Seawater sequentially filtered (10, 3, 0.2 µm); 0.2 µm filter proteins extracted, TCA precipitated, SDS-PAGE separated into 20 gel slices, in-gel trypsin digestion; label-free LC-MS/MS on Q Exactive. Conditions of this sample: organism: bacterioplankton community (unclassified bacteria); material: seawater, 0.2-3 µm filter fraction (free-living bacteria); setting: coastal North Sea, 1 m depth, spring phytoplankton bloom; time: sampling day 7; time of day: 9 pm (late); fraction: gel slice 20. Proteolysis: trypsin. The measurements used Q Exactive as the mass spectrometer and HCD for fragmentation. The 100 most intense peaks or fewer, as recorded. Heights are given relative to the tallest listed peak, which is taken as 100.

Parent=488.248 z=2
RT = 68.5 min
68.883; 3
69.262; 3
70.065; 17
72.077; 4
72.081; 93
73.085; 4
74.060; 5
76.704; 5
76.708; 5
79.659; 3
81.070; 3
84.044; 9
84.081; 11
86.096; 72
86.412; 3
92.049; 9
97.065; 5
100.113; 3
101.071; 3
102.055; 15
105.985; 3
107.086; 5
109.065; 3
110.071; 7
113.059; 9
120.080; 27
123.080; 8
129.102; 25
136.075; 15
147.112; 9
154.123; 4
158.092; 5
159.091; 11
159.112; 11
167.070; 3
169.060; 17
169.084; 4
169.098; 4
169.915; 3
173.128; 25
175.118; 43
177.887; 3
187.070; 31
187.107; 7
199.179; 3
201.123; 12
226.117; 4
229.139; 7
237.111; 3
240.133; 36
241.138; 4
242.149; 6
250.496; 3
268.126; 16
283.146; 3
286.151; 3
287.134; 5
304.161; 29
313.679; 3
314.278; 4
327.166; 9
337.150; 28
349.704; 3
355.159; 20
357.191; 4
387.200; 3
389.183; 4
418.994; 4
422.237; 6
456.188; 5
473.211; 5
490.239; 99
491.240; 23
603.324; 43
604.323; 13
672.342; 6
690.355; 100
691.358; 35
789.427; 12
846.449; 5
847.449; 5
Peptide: EGVSLWER
Confidence: 99%
Share of listed intensity explained: 68%
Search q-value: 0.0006
Order not fixed by the main ion series: none
Assigned peaks: 72.081 [V immonium], 73.085 [V immonium+i], 84.044 [E-H2O immonium], 86.096 [L/I immonium], 102.055 [a1], 158.092 [y1-NH3], 159.091 [W immonium], 159.112 [VS-CO internal], 169.060 [b2-H2O], 169.098 [VS-H2O internal], 173.128 [SL-CO internal], 175.118 [y1], 187.070 [b2], 187.107 [VS internal], 201.123 [SL internal], 268.126 [b3-H2O], 286.151 [y2-H2O], 287.134 [y2-NH3], 304.161 [y2], 355.159 [b4-H2O], 387.200 [SLW internal], 473.211 [y3-NH3], 490.239 [y3], 491.240 [y3+i], 603.324 [y4], 604.323 [y4+i], 690.355 [y5], 691.358 [y5+i], 789.427 [y6], 846.449 [y7], 847.449 [y7+i]